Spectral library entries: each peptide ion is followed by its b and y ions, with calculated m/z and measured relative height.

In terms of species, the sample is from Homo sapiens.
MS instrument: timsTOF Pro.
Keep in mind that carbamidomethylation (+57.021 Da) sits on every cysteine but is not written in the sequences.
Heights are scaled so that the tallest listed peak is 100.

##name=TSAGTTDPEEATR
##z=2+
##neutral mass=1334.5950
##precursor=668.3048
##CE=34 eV
m/z	Relative intensity	Ion
347.204	88	y3
476.246	40	y4
519.241	50	b6
605.289	99	y5
634.268	18	b7
702.342	100	y6
817.369	31	y7
860.363	34	b9
918.416	39	y8
1019.464	85	y9
1076.485	36	y10
1147.523	52	y11

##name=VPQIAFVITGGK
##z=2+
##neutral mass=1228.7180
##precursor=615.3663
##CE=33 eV
m/z	Relative intensity	Ion
261.156	18	y3
325.187	18	b3
362.203	59	y4
438.271	21	b4
475.287	32	y5
509.308	9	b5
574.356	29	y6
656.377	20	b6
721.424	39	y7
755.445	13	b7
792.461	100	y8
868.529	4	b8
905.545	77	y9
1033.604	37	y10
1130.657	10	y11

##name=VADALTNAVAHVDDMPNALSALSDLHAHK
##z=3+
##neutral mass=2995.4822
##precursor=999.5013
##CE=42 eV
m/z	Relative intensity	Ion
284.172	9	y2
286.140	17	b3
355.209	28	y3
357.177	20	b4
404.209	14	y7^2
460.751	18	y8^2
470.261	32	b5
492.268	38	y4
496.270	12	y9^2
532.280	6	b11^2
539.786	13	y10^2
571.309	21	b6
581.814	19	b12^2
596.328	23	y11^2
605.352	39	y5
631.846	23	y12^2
639.328	19	b13^2
685.352	17	b7
688.868	15	y13^2
696.841	49	b14^2
720.379	22	y6
737.394	74	y14^2
756.389	18	b8
762.362	12	b15^2
802.914	12	y15^2
807.411	88	y7
810.888	12	b16^2
855.457	16	b9
860.428	12	y16^2
867.909	22	b17^2
903.428	76	b18^2
917.941	9	y17^2
920.495	62	y8
926.494	18	b10
959.970	22	b19^2
967.475	23	y18^2
991.532	67	y9
1003.486	23	b20^2
1036.005	34	y19^2
1039.005	16	b21^2
1063.553	17	b11
1071.523	16	y20^2
1078.564	100	y10
1095.547	6	b22^2
1121.058	30	y21^2
1139.063	6	b23^2
1156.576	18	y22^2
1162.621	35	b12
1191.648	30	y11
1196.576	7	b24^2
1213.598	13	y23^2
1253.118	8	b25^2
1262.685	8	y12
1264.122	56	y24^2
1277.648	3	b13
1320.664	15	y25^2
1321.648	32	b26^2
1356.182	12	y26^2
1357.166	22	b27^2
1376.728	9	y13
1392.675	13	b14
1413.696	6	y27^2
1425.696	9	b28^2
1449.214	12	y28^2
1473.781	8	y14
1523.716	22	b15
1604.821	4	y15
1620.769	8	b16

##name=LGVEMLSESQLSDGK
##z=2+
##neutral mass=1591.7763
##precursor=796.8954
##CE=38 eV
m/z	Relative intensity	Ion
319.161	100	y3
399.224	69	b4
406.193	70	y4
519.277	70	y5
530.264	84	b5
643.348	57	b6
647.336	55	y6
730.380	84	b7
734.368	73	y7
863.411	90	y8
946.455	40	b9
950.443	74	y9
1063.527	62	y10
1074.514	45	b10
1194.567	18	y11
1323.610	32	y12
1389.657	16	b13

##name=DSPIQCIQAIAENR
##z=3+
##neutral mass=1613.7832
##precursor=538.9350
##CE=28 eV
m/z	Relative intensity	Ion
289.162	70	y2
418.204	65	y3
489.242	79	y4
541.262	54	b5
602.326	97	y5
673.363	44	y6
701.292	100	b6
801.421	82	y7
814.376	44	b7
1013.472	62	b9
1202.595	41	y10

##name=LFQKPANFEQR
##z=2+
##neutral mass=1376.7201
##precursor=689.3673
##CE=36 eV
m/z	Relative intensity	Ion
303.178	100	y2
389.218	53	b3
693.331	66	y5
764.369	34	y6
861.421	74	y7
989.516	61	y8

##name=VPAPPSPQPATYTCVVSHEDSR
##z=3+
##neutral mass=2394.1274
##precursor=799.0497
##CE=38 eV
m/z	Relative intensity	Ion
262.151	78	y2
322.143	84	y5^2
365.218	55	b4
462.271	82	b5
506.221	78	y4
544.743	46	y9^2
549.303	35	b6
595.267	76	y10^2
643.279	47	y5
727.322	55	y12^2
730.311	100	y6
774.414	72	b8
811.367	69	y14^2
829.380	94	y7
928.448	85	y8
942.504	49	b10
1015.965	80	y18^2
1064.492	72	y19^2
1067.499	49	b20^2
1088.479	30	y9
1100.010	78	y20^2
1206.615	15	b12
1352.590	33	y11
1621.728	34	y14